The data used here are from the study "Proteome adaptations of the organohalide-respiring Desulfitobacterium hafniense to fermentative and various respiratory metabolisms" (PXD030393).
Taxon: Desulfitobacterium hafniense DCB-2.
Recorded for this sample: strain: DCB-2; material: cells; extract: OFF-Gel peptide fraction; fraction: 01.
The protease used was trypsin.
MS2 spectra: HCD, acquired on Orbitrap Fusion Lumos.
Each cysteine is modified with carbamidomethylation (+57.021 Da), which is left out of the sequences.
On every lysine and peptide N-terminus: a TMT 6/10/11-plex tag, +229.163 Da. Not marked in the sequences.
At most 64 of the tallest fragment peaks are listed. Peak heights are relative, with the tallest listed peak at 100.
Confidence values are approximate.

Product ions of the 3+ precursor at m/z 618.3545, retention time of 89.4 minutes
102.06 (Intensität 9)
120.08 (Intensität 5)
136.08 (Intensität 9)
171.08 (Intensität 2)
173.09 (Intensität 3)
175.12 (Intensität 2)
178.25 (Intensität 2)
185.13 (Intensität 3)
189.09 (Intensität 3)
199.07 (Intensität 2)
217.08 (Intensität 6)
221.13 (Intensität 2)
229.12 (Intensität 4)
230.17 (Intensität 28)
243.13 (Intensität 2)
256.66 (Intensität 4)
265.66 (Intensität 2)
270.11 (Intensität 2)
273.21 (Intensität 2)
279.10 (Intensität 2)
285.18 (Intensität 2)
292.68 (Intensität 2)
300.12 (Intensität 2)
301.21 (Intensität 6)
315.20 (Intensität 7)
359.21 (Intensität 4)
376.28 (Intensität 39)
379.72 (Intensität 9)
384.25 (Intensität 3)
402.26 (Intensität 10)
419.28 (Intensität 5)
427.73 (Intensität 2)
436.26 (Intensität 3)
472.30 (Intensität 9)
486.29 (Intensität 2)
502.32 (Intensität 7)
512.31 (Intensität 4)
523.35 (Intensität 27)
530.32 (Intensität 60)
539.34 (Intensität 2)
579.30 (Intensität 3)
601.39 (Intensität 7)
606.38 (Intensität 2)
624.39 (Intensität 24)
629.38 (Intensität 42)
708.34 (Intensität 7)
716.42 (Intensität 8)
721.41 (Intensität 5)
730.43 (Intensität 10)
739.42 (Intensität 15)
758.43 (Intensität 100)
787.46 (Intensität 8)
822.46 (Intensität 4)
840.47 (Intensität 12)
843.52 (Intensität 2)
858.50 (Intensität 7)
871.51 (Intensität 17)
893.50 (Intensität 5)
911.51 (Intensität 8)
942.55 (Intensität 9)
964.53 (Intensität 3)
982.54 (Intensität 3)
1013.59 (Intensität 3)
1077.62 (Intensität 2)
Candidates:
- ATQVELAATDTFK (prob. 99%)
Elemental formula: C77[13C]8H139N17[15N]2O26 | Error: +3.7 ppm | Backbone bonds with an ion: 12 of 12 | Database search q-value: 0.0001 | Organism: Desulfitobacterium hafniense | Residues the ladder does not order: none
Fragment ions: 758.43 -> b5 | 530.32 -> b3 | 629.38 -> b4 | 376.28 -> y1 | 230.17 -> whole tag | 523.35 -> y2 | 624.39 -> y3 | 871.51 -> b6 | 739.42 -> y4 | 840.47 -> y5 | 730.43 -> a5 | 402.26 -> b2 | 102.06 -> Imm-E | 942.55 -> b7 | 911.51 -> y6 | 601.39 -> a4 | 502.32 -> a3 | 301.21 -> b1 | 217.08 -> internal TD | 893.50 -> y6-H2O | 721.41 -> y4-H2O | 120.08 -> Imm-F | 822.46 -> y5-H2O | 229.12 -> internal VE | 512.31 -> b3-H2O | 982.54 -> y7 | 964.53 -> y7-H2O | 185.13 -> internal LA | 189.09 -> internal TD-CO | 173.09 -> internal AT | 1013.59 -> b8 | 384.25 -> b2-H2O | 843.52 -> a6 | 1077.62 -> y8-H2O | 606.38 -> y3-H2O | 199.07 -> internal TD-H2O | 273.21 -> a1 | 243.13 -> internal EL